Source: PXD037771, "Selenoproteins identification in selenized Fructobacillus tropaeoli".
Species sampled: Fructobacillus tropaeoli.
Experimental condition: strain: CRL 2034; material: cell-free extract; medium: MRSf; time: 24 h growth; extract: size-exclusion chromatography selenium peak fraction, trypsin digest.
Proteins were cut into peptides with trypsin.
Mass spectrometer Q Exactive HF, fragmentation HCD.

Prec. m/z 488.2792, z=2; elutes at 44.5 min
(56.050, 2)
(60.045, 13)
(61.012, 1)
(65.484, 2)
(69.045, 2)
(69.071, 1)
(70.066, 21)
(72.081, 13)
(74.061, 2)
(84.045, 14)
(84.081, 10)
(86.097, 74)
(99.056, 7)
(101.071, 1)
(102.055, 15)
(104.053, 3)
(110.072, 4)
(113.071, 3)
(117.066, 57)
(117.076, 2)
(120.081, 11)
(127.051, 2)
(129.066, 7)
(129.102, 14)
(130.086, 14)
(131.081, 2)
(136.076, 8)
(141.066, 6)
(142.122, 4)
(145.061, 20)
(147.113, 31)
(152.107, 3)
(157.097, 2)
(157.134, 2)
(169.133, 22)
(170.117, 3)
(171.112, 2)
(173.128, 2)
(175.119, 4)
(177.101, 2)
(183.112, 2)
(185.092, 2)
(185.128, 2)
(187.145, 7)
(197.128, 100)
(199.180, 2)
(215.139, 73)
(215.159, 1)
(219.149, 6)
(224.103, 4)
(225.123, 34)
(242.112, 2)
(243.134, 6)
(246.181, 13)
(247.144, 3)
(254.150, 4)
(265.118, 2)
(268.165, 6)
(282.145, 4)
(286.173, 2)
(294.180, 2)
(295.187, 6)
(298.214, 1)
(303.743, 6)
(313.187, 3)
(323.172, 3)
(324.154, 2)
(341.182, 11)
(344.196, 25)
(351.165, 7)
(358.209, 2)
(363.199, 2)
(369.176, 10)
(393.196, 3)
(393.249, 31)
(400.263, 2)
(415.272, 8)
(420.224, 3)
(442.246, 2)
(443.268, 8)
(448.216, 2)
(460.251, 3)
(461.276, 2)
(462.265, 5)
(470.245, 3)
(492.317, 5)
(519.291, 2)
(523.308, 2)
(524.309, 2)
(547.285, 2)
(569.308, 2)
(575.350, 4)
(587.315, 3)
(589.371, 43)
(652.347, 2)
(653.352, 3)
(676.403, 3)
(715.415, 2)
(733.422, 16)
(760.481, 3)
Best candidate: ELGSPVFVK 99%
Modified residues: none | Monoisotopic mass: 974.5437 Da | Precursor error: +0.2 ppm | Explained intensity: 80% | Bond coverage: 7 of 8 | Source protein: D-alanine--D-alanine ligase (ddl, A0A3F3HAI6) | Residues: 172-180 | Organism: Fructobacillus tropaeoli
Ions assigned:
- imm S, 60.045
- imm P, 70.066
- imm V, 72.081
- imm E-H2O, 84.045
- imm K-NH3, 84.081
- imm L/I, 86.097
- a1, 102.055
- internal GS-CO, 117.066
- imm F, 120.081
- internal GS-H2O, 127.051
- y1-H2O, 129.102
- y1-NH3, 130.086
- internal GS, 145.061
- y1, 147.113
- internal SP-CO, 157.097
- internal PV-CO, 169.133
- internal LG, 171.112
- internal SP, 185.092
- internal PV, 197.128
- a2, 215.139
- internal VF-CO, 219.149
- internal GSP-H2O, 224.103
- b2-H2O, 225.123
- internal GSP, 242.112
- b2, 243.134
- y2, 246.181
- internal VF, 247.144
- b3-H2O, 282.145
- y5(2+), 295.187
- internal GSPV, 341.182
- internal PVF, 344.196
- y7-H2O(2+), 358.209
- b4-H2O, 369.176
- y3, 393.249
- internal PVFV, 443.268
- y4, 492.317
- y5, 589.371
- y6, 676.403
- y7-H2O, 715.415
- y7, 733.422